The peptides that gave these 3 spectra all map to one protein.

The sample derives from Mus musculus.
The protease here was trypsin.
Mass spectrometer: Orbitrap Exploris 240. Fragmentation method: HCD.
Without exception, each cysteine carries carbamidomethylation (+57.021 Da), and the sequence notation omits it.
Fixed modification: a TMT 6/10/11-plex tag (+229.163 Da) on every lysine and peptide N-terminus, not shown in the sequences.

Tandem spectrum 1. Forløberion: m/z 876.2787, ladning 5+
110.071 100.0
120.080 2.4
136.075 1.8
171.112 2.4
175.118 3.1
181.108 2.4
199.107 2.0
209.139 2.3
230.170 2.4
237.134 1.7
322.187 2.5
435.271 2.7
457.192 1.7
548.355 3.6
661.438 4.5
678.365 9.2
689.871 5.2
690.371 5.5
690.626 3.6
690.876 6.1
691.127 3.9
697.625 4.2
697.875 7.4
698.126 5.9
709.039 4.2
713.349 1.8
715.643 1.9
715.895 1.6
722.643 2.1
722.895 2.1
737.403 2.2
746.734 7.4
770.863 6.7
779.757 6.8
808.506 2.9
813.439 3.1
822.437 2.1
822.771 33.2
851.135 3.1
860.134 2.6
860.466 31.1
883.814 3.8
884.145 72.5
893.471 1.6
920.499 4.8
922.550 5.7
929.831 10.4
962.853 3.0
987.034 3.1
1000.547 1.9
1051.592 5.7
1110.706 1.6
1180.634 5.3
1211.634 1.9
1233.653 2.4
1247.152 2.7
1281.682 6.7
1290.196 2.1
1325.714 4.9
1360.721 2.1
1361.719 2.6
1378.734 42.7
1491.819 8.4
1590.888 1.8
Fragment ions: 175.118 [y1 +R], 322.187 [y2 +F], 435.271 [y3 +L], 548.355 [y4 +L], 661.438 [y5 +L], 808.506 [y6 +F], 922.550 [y7 +N], 1051.592 [y8 +E], 1180.634 [y9 +E], 1281.682 [y10 +T], 1378.734 [y11 +P], 689.871 [y11++], 1491.819 [y12 +L], 1590.888 [y13 +V], 678.365 [b4], 713.349 [b10++], 770.863 [b11++ +D], 709.039 [b15+++], 746.734 [b16+++ +I], 779.757 [b17+++ +V], 1233.653 [b18++ +E], 822.771 [b18+++], 1290.196 [b19++ +L], 860.466 [b19+++], 1325.714 [b20++ +A], 884.145 [b20+++], 929.831 [b21+++ +H], 962.853 [b22+++ +V], 1000.547 [b23+++ +L], 1360.721 [y11-H2O], 1361.719 [y11-NH3], 737.403 [y12-H2O++], 171.112 [internal-IG], 199.107 [internal-PT], 209.139 [internal-HV-CO], 237.134 [internal-HV], 457.192 [internal-PTEE], 110.071 [immonium H], 120.080 [immonium F], 136.075 [immonium Y], 230.170 [cleaved tag], 690.371 [y11++ 13C], 690.876 [y11++ 13C2]
Proposed peptides:
1) SFVDQYGQRDDGKIGIVELAHVLPTEENFLLLFR | 99%

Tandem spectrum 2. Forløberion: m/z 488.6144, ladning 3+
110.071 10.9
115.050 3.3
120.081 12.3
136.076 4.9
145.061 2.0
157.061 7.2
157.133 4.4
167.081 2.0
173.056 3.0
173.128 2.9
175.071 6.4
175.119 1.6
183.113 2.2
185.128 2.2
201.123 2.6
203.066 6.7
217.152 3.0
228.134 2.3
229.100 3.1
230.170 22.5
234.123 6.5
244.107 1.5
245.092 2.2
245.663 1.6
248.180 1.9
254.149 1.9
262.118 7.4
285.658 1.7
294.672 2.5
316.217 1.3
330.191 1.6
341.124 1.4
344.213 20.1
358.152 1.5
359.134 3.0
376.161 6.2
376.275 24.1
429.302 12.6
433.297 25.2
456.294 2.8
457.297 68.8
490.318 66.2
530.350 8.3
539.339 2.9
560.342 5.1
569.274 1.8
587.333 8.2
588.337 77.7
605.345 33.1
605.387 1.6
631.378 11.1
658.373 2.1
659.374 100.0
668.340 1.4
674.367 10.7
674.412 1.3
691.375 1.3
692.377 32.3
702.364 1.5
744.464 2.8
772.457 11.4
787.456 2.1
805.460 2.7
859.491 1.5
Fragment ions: 376.275 [y1 +K], 433.297 [y2 +G], 217.152 [y2++], 490.318 [y3 +G], 245.663 [y3++], 605.345 [y4 +D], 692.377 [y5 +S], 805.460 [y6 +L], 344.213 [b1 +N], 457.297 [b2 +I], 588.337 [b3 +M], 659.374 [b4 +A], 772.457 [b5 +L], 859.491 [b6 +S], 587.333 [y4-H2O], 674.367 [y5-H2O], 787.456 [y6-H2O], 316.217 [a1], 429.302 [a2], 560.342 [a3], 631.378 [a4], 744.464 [a5], 115.050 [internal-GG], 145.061 [internal-DG-CO], 157.133 [internal-AL-CO], 173.056 [internal-DG], 173.128 [internal-LS-CO], 175.071 [internal-SD-CO], 183.113 [internal-LS-H2O], 185.128 [internal-AL], 201.123 [internal-LS], 203.066 [internal-SD], 230.170 [cleaved tag]
Proposed peptides:
1) NIMALSDGGK | 99%

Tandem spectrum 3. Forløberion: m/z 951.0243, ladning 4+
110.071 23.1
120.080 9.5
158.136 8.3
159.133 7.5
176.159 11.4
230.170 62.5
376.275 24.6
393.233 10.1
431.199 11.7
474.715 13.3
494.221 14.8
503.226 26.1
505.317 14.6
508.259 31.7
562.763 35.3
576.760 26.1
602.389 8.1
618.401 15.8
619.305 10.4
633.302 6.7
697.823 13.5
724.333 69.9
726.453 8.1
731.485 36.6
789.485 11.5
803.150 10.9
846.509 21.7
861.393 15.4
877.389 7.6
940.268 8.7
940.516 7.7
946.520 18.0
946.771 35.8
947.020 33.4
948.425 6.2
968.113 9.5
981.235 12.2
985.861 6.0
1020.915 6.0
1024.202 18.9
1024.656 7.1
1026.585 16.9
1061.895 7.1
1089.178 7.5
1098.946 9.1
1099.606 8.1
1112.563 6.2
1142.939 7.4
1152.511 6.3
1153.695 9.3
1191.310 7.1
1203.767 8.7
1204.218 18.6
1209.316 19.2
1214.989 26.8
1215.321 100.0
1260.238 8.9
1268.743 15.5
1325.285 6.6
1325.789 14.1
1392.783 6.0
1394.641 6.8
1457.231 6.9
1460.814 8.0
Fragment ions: 376.275 [y1 +K], 505.317 [y2 +E], 618.401 [y3 +L], 731.485 [y4 +L], 846.509 [y5 +D], 1203.767 [y6 +K], 602.389 [y6++], 789.485 [y9++ +NFL], 968.113 [y10++ +K], 1024.656 [y11++ +L], 1089.178 [y12++ +E], 726.453 [y12+++], 1153.695 [y13++ +E], 1204.218 [y14++ +T], 803.150 [y14+++], 1268.743 [y15++ +E], 1325.285 [y16++ +I], 1026.585 [y20+++], 393.233 [b1 +Y], 508.259 [b2 +D], 724.333 [b4 +TD], 861.393 [b5 +H], 431.199 [b5++], 948.425 [b6 +S], 474.715 [b6++], 503.226 [b7++ +G], 1152.511 [b8 +F], 576.760 [b8++], 633.302 [b9++ +I], 1394.641 [b10 +E], 697.823 [b10++], 877.389 [b13++ +TEE], 1112.563 [b15++ +LK], 985.861 [b19+++], 1024.202 [b20+++ +D], 1061.895 [b21+++ +L], 1260.238 [y15-NH3++], 494.221 [b7-H2O++], 946.520 [precursor-H2O++++], 946.771 [precursor-NH3++++], 110.071 [immonium H], 120.080 [immonium F], 230.170 [cleaved tag], 947.020 [precursor-NH3++++ 13C], 1325.789 [y16++ 13C]
Proposed peptides:
1) YDTDHSGFIETEELKNFLKDLLEK | 99%

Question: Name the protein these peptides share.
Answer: Calbindin (Calb1, P12658).

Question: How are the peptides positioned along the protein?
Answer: SFVDQYGQRDDGKIGIVELAHVLPTEENFLLLFR (60-93), YDTDHSGFIETEELKNFLKDLLEK (110-133), NIMALSDGGK (237-246).

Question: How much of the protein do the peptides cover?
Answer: The covered part amounts to 68 of 261 residues (26%).